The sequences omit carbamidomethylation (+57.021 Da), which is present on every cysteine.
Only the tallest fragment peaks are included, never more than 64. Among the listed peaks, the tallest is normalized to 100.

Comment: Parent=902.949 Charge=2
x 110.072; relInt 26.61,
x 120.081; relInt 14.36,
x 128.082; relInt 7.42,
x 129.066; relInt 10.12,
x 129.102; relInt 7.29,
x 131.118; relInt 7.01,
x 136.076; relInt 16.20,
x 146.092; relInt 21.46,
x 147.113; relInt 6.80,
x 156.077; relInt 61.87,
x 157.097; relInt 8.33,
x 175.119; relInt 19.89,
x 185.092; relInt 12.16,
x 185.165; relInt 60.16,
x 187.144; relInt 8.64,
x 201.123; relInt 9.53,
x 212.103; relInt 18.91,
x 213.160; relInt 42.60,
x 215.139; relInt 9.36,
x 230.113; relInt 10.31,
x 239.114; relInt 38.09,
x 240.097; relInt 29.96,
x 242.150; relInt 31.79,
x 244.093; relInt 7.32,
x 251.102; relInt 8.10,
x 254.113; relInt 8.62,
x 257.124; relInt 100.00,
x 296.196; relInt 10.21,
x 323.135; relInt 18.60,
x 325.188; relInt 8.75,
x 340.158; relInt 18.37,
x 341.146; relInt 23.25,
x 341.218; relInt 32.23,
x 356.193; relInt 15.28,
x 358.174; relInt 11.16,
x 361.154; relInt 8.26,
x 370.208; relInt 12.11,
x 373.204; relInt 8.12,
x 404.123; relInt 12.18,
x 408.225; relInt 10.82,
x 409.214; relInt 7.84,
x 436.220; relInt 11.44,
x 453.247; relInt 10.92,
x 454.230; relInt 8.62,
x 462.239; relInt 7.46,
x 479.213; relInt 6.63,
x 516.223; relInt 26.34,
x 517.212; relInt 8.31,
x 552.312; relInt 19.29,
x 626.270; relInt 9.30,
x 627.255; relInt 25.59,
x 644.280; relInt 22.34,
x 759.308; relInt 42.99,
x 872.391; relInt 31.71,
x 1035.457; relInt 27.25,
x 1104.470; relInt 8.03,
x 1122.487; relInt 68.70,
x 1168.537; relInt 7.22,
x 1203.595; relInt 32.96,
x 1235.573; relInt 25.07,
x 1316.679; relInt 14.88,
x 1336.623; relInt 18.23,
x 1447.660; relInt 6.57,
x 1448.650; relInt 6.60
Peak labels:
imm. H 110.072
imm. Y 136.076
y_1 156.077
a_2 185.165
internal TI-CO 187.144
internal IS 201.123
internal QT-H2O 212.103
b_2 213.160
internal TI 215.139
internal QT 230.113
y_2-H2O 239.114
internal LQ 242.150
internal DQ 244.093
internal SY 251.102
y_2 257.124
internal QQT-H2O 340.158
b_3 341.218
y_3 356.193
internal QQT 358.174
internal CVT 361.154
internal LQQ 370.208
internal DQC 404.123
internal SYID 479.213
y_4 516.223
b_5-H2O 552.312
y_5-H2O 626.270
y_5-NH3 627.255
y_5 644.280
y_6 759.308
y_7 872.391
y_8 1035.457
y_9-H2O 1104.470
y_9 1122.487
y_10 1235.573
y_11 1336.623
y_12-NH3 1447.660
Matches:
1) VLQQTISYIDQCVTH - confident, 99%
Monoisotopic mass: 1803.8825 Da | Explained intensity: 72% | Backbone bonds with an ion: 13 of 14 | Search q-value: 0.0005 | Observed mass: 1803.883 Da | Order not shown by the fragments: V1-L2

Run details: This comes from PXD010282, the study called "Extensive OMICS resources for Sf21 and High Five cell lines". The study's record names Spodoptera frugiperda and Trichoplusia ni. Recorded for this sample: strain: Sf21; material: cells; extract: tryptic peptides, high pH reversed-phase prefractionated; method: MaxQuant Andromeda peak list, HCD FTMS. Digestion enzyme: trypsin. Processing: isotope clusters collapsed and converted to charge 1; other peaks left as measured.